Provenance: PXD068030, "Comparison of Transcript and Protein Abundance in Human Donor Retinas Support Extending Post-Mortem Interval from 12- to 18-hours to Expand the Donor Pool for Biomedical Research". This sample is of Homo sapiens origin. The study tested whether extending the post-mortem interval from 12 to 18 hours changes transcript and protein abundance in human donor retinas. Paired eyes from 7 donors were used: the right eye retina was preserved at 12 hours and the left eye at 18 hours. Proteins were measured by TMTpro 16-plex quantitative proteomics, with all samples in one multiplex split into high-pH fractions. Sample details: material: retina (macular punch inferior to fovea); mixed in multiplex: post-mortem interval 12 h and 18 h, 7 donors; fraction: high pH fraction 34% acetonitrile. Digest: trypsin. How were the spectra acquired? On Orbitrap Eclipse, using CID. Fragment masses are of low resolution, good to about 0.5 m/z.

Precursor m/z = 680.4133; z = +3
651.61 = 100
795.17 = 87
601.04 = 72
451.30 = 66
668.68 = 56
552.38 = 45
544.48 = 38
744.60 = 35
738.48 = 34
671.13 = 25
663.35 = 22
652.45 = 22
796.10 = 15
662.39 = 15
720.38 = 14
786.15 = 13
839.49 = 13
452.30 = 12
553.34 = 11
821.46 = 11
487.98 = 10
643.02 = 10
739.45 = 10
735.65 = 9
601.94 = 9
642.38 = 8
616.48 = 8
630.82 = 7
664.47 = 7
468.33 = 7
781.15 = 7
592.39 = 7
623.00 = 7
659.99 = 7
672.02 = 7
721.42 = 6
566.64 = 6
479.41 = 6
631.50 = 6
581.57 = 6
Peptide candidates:
1. (tmtpro)-AVLSIADLLTGETK(tmtpro)	90%
PTMs: a TMTpro tag on the N-terminus and a TMTpro tag on K14; Formula: C79[13C]14H161N17[15N]4O28; Calculated monoisotopic mass: 2038.2171 Da; Precursor mass error: +0.5 ppm; Matched intensity: 73%; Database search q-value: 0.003; Protein: Dedicator of cytokinesis protein 4 (DOCK4, Q8N1I0); Protein positions: 304-317; Taxon: Homo sapiens; Specificity: one end was not made by the enzyme; Stretches of unproven order: A1-D7, G11-E12
Fragment matches: y1 451.30; y2 552.38; y4 738.48; y5 839.49; b7 2+ 487.98; b8 2+ 544.48; b9 2+ 601.04; b10 2+ 651.61; b12 2+ 744.60; b13 2+ 795.17; y3-H2O 663.35; y4-H2O 720.38; y5-H2O 821.46; b11-H2O 2+ 671.13; b12-H2O 2+ 735.65; b13-H2O 2+ 786.15; y1 13C 452.30; y2 13C 553.34; y4 13C 739.45